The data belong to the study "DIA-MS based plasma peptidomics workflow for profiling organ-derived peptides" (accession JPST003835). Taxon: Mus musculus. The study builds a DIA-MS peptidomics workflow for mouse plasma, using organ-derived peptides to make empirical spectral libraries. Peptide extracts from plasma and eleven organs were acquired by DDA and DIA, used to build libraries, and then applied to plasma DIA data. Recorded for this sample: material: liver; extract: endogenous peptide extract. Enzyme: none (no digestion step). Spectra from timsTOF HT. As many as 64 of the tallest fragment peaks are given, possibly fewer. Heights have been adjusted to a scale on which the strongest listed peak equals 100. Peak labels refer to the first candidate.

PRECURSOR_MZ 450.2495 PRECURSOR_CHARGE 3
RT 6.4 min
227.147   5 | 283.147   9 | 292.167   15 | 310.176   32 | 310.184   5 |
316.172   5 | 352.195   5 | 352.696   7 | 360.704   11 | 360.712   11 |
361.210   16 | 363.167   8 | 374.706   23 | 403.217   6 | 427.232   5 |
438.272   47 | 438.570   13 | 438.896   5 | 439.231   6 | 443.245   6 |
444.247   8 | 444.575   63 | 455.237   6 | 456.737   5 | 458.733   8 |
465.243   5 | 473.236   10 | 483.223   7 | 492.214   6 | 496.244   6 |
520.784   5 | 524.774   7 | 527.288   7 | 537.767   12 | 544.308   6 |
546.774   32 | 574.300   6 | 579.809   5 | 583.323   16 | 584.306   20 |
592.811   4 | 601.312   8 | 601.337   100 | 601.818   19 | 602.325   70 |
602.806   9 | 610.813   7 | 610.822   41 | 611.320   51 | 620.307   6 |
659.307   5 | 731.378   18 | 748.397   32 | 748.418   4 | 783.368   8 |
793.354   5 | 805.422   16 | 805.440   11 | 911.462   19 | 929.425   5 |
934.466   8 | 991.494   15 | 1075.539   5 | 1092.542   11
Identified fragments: b6+ at 601.337; precursor-NH3+++ at 444.575; y10++ M+1 at 611.320; y3+ at 438.272; y10++ at 610.822; y2+ at 310.176; y9++ at 546.774; b7+ at 748.397; b7++ at 374.706; b6-NH3+ at 584.306; b10++ at 601.818; b8+ at 911.462; b7-NH3+ at 731.378; b6-H2O+ at 583.323; y6+ at 805.422; b6-H2O++ at 292.167; y8+ at 991.494; y9-H2O++ at 537.767; y9+ at 1092.542; y7+ at 934.466; y7-H2O++ at 458.733; precursor-H2O+++ at 444.247; b5-NH3+ at 527.288; y8++ at 496.244; b5+ at 544.308; y6++ at 403.217; b10-H2O++ at 592.811
Candidate: KKTGEGFYKYK
How sure: 99%
Modified residues: none; Precursor mass error: +5.9 ppm; Intensity explained: 66%; Backbone bonds with an ion: 10 of 10; Measured neutral mass: 1347.727 Da